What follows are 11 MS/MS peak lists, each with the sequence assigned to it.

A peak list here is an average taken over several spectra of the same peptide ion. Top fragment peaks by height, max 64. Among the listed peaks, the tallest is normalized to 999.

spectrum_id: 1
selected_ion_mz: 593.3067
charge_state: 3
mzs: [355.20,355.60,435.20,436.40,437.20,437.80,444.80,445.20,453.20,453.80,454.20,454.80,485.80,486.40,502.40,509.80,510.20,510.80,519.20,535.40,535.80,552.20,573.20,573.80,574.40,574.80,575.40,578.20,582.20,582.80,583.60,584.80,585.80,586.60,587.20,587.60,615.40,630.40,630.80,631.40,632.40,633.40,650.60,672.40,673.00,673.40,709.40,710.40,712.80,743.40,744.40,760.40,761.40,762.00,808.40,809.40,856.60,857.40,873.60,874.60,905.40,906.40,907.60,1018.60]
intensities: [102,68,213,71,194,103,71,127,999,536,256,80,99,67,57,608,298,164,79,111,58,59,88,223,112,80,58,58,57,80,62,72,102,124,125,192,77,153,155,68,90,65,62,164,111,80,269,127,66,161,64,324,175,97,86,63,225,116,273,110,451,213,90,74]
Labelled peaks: 453.20 -> y7^2, 509.80 -> y8^2, 905.40 -> y7, 760.40 -> b7, 873.60 -> b8, 709.40 -> y5, 573.80 -> y9^2, 435.20 -> y3, 906.40 -> y7 M+1, 437.20 -> b8^2, 587.60 -> precursor-H2O^3, 761.40 -> b7 M+1, 672.40 -> b12^2, 630.80 -> y10^2, 710.40 -> y5 M+1, 535.40 -> b10^2, 874.60 -> b8 M+1, 355.20 -> y5^2, 485.80 -> b9^2, 632.40 -> b6, 808.40 -> y6, 519.20 -> b5, 615.40 -> b6-NH3, 1018.60 -> y8, 436.40 -> y3 M+1, 578.20 -> y4-NH3
Proposed sequence: LGANYLQLPVNC(+57.02)PYR
Posterior probability: 0.99
Mods: carbamidomethylation on C12 | Protein: Catalase (cat, Q9PT92) | Protein positions: 366-380

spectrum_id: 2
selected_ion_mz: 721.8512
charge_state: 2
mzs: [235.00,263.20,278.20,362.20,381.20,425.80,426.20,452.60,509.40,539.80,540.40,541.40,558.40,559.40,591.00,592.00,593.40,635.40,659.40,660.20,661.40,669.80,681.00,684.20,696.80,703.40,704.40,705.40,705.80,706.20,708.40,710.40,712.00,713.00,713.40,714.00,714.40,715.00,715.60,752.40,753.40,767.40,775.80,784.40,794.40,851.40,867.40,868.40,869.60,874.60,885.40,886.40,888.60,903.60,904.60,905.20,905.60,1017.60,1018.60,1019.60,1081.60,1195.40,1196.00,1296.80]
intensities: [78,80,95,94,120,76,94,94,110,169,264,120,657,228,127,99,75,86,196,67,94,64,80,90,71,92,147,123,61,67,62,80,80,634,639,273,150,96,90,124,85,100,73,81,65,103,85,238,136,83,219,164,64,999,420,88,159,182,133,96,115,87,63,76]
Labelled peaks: 903.60 -> y8, 558.40 -> y5, 713.00 -> precursor-H2O^2, 904.60 -> y8 M+1, 540.40 -> y5-H2O or b4, 868.40 -> b7-NH3, 559.40 -> y5 M+1, 885.40 -> b7, 659.40 -> y6, 1017.60 -> y9, 869.60 -> b7-NH3 M+1, 1018.60 -> y9 M+1, 591.00 -> y10^2, 1081.60 -> b9, 509.40 -> y9^2, 767.40 -> b6-NH3, 426.20 -> b3, 452.60 -> y8^2, 362.20 -> y3, 867.40 -> b7-H2O, 784.40 -> b6, 263.20 -> b2, 1296.80 -> b11
Proposed sequence: DFYNPFTPVNTK
Posterior probability: 0.99
Mods: none | Protein: Claudin-7-B (cldn7b, Q9YH92) | Protein positions: 147-158

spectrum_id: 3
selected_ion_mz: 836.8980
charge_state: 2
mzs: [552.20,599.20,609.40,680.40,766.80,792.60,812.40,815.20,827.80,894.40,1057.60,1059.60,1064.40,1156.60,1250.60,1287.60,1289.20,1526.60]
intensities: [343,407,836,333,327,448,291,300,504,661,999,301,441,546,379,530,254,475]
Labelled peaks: 1057.60 -> y9, 609.40 -> y5, 894.40 -> y8 or b8, 1156.60 -> y10, 1287.60 -> y11, 827.80 -> precursor-H2O^2, 1526.60 -> b14, 1064.40 -> b10, 599.20 -> b6-NH3, 1250.60 -> b12, 552.20 -> y4, 680.40 -> y6
Proposed sequence: GNDVMVYDVAGELYK
Posterior probability: 0.99
Mods: none

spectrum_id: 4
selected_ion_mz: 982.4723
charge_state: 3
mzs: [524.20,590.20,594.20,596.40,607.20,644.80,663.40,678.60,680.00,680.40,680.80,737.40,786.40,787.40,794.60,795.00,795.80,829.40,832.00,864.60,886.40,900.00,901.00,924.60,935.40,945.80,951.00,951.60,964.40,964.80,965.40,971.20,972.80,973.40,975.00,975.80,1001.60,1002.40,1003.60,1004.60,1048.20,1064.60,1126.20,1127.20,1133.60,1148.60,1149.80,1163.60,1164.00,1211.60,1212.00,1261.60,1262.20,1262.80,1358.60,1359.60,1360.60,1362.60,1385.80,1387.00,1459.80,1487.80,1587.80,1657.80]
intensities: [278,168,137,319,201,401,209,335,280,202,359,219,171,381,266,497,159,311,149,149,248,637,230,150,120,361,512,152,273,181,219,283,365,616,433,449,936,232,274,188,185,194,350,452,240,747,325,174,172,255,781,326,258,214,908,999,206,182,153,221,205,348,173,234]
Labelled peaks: 1001.60 -> y9, 1358.60 -> y12, 1212.00 -> y23^2, 1148.60 -> y10, 973.40 -> b19^2, 975.80 -> y18^2, 644.80 -> b13^2, 1487.80 -> y13, 1261.60 -> y11, 829.40 -> y15^2, 680.00 -> y12^2, 524.20 -> b5, 794.60 -> b16^2, 886.40 -> y8-H2O, 1657.80 -> y15, 1002.40 -> y9 M+1, 607.20 -> b6-H2O, 1587.80 -> b16, 924.60 -> b27^3
Proposed sequence: DATHVTAPSDHGVGIEPIFPENTENAAR
Posterior probability: 0.90
Mods: none

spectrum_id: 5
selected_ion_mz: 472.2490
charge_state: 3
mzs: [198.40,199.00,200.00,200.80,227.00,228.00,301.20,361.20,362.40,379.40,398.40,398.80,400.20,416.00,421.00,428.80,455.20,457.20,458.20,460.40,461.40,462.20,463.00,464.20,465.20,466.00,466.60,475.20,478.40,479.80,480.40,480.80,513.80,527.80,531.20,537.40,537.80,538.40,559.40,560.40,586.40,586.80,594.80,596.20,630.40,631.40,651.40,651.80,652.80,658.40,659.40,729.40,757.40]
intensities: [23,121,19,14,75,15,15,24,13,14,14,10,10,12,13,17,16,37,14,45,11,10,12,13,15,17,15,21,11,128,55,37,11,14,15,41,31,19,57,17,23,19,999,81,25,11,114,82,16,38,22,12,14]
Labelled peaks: 594.80 -> y10^2, 479.80 -> y8^2, 199.00 -> a2, 651.40 -> y11^2, 227.00 -> b2, 559.40 -> y5, 460.40 -> y4, 537.40 -> y9^2, 658.40 -> y6, 457.20 -> b4, 361.20 -> y3, 560.40 -> y5 M+1, 458.20 -> b4 M+1, 461.40 -> y4 M+1
Proposed sequence: LLDDYHVVVGER
Posterior probability: 0.99
Mods: none

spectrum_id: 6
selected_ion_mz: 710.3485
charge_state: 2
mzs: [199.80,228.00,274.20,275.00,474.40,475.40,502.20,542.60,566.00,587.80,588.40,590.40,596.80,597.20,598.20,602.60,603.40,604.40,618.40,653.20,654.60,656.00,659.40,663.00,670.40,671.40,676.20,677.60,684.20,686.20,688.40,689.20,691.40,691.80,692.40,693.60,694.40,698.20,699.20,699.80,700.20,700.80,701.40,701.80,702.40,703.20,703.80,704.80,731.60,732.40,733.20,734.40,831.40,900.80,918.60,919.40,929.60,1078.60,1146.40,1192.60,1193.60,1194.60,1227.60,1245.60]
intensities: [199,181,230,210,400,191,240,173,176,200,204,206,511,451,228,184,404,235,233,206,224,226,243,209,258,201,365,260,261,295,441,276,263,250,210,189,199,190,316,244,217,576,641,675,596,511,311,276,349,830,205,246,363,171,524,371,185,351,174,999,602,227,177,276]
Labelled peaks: 1192.60 -> y10, 732.40 -> y6, 701.40 -> precursor-H2O^2, 1193.60 -> y10 M+1, 918.60 -> y8, 596.80 -> y10^2, 688.40 -> b6, 603.40 -> y5, 474.40 -> y4, 919.40 -> y8 M+1, 831.40 -> y7, 1078.60 -> y9, 1245.60 -> b11, 670.40 -> b6-H2O, 502.20 -> b4, 274.20 -> y2, 1227.60 -> b11-H2O
Proposed sequence: NINC(+57.02)SVEESLVR
Posterior probability: 0.99
Mods: carbamidomethylation on C4

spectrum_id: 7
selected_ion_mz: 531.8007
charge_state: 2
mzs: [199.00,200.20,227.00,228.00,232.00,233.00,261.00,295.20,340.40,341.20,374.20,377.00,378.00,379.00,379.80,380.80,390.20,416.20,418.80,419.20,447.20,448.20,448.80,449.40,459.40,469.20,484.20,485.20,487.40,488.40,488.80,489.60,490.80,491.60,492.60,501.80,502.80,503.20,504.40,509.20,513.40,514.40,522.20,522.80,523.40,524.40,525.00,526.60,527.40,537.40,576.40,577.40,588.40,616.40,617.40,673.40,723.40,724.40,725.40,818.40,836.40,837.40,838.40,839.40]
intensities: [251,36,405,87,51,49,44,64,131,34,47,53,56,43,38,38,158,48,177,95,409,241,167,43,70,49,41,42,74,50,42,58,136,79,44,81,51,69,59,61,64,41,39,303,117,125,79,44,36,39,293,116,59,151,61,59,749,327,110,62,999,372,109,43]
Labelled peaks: 836.40 -> y8, 723.40 -> y7, 447.20 -> y5, 227.00 -> b2, 837.40 -> y8 M+1, 724.40 -> y7 M+1, 522.80 -> precursor-H2O^2, 576.40 -> y6, 418.80 -> y8^2, 390.20 -> y4, 616.40 -> b5, 340.40 -> b3, 577.40 -> y6 M+1, 487.40 -> b4, 459.40 -> a4, 818.40 -> y8-H2O, 617.40 -> b5 M+1, 588.40 -> a5, 673.40 -> b6
Proposed sequence: LIIFEGGTGR
Posterior probability: 0.99
Mods: none

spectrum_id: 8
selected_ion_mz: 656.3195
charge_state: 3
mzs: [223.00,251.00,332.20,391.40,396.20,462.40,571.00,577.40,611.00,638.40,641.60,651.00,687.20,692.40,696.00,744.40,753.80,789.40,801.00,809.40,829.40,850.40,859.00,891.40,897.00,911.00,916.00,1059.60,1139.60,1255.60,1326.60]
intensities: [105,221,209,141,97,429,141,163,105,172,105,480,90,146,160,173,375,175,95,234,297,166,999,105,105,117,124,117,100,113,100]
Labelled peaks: 859.00 -> y15^2, 462.40 -> y4, 753.80 -> b13^2, 829.40 -> y7, 809.40 -> y14^2, 332.20 -> b3-H2O, 744.40 -> b13-H2O^2, 638.40 -> b11^2, 577.40 -> y5, 696.00 -> b12^2, 692.40 -> y6, 391.40 -> y3, 1059.60 -> y9, 911.00 -> b16^2, 611.00 -> y16^3, 687.20 -> b12-H2O^2
Proposed sequence: HLVSNNKDMVHDDAPFK
Posterior probability: 0.99
Mods: none

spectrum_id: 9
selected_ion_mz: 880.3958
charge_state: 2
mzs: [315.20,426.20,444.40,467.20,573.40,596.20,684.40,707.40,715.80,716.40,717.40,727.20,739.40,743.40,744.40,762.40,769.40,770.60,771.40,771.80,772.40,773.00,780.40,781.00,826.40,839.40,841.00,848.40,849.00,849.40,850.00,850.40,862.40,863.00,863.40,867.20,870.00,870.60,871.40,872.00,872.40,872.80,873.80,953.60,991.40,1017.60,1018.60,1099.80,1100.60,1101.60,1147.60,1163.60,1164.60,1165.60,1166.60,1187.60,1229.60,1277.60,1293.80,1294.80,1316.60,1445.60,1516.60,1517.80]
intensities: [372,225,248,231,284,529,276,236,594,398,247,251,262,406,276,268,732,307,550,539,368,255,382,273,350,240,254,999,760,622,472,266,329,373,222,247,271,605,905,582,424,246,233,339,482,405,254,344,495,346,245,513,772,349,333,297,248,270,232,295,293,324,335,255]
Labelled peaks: 871.40 -> precursor-H2O^2, 1164.60 -> y10, 769.40 -> y7, 870.60 -> y8, 715.80 -> y12^2, 596.20 -> b5, 991.40 -> b8, 743.40 -> b6, 1017.60 -> y9, 780.40 -> y13^2, 315.20 -> y3, 1165.60 -> y10 M+1, 1516.60 -> b13, 1445.60 -> b12, 770.60 -> y7 M+1, 1187.60 -> b10, 1316.60 -> b11, 573.40 -> y5, 1018.60 -> y9 M+1, 444.40 -> y4, 1147.60 -> y10-NH3, 1293.80 -> y11, 467.20 -> b4, 426.20 -> y4-H2O
Proposed sequence: AEEHEFM(+15.99)TPVEEAPK
Posterior probability: 0.99
Mods: oxidation on M7

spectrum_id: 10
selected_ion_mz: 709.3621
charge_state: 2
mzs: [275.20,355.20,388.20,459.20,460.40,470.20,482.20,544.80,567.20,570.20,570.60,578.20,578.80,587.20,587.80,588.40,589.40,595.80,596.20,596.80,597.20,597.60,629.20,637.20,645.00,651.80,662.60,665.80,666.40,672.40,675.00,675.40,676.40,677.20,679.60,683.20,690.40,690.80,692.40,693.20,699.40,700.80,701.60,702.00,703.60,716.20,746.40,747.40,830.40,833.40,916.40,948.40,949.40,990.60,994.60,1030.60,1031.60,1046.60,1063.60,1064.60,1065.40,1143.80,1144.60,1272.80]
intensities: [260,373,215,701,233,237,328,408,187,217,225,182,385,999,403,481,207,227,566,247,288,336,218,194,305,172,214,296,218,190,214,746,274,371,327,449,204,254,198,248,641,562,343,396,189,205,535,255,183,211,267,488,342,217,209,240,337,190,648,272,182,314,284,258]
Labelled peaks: 675.40 -> y6, 459.20 -> y4, 1063.60 -> y10, 596.20 -> y11^2, 700.80 -> precursor-H2O^2, 746.40 -> y7, 948.40 -> y9, 355.20 -> b3, 949.40 -> y9 M+1, 676.40 -> y6 M+1, 1064.60 -> y10 M+1, 275.20 -> y2, 747.40 -> y7 M+1, 1030.60 -> b10, 470.20 -> b4, 460.40 -> y4 M+1, 388.20 -> y3, 833.40 -> y8, 672.40 -> b6, 567.20 -> b5-H2O, 830.40 -> b8
Proposed sequence: LLQDDSASEAIQK
Posterior probability: 0.99
Mods: none | Protein: Outer dynein arm-docking complex subunit 4 (odad4, Q7ZU45) | Protein positions: 463-475

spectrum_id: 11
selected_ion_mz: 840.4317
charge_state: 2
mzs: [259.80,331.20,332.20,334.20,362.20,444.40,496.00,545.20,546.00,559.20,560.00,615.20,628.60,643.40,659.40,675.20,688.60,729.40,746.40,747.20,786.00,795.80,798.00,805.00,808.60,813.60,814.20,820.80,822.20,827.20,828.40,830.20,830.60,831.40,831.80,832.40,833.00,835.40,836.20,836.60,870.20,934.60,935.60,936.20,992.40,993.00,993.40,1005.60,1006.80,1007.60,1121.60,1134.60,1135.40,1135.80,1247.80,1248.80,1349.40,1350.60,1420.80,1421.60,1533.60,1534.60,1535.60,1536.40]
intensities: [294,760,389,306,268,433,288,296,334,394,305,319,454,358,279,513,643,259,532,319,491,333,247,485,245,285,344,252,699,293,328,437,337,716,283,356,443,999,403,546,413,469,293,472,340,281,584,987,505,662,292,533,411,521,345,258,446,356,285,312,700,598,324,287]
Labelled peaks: 835.40 -> y7, 1005.60 -> y9, 331.20 -> y3, 831.40 -> precursor-H2O^2, 1533.60 -> b14, 688.60 -> y6, 1534.60 -> b14 M+1, 1134.60 -> y10, 746.40 -> b7, 675.20 -> b6, 805.00 -> y14^2, 934.60 -> y8, 444.40 -> y4, 1135.40 -> y10 M+1, 559.20 -> y5, 1247.80 -> y11, 992.40 -> b9, 334.20 -> b3, 827.20 -> b8-H2O, 935.60 -> y8 M+1, 1121.60 -> b10, 1420.80 -> b13, 1248.80 -> y11 M+1
Proposed sequence: ADM(+15.99)VIEAVFEDLAIK
Posterior probability: 0.99
Mods: oxidation on M3

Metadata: organism=Danio rerio. Fragmentation technique: CID. Fragment masses are of low resolution, good to about 0.5 m/z.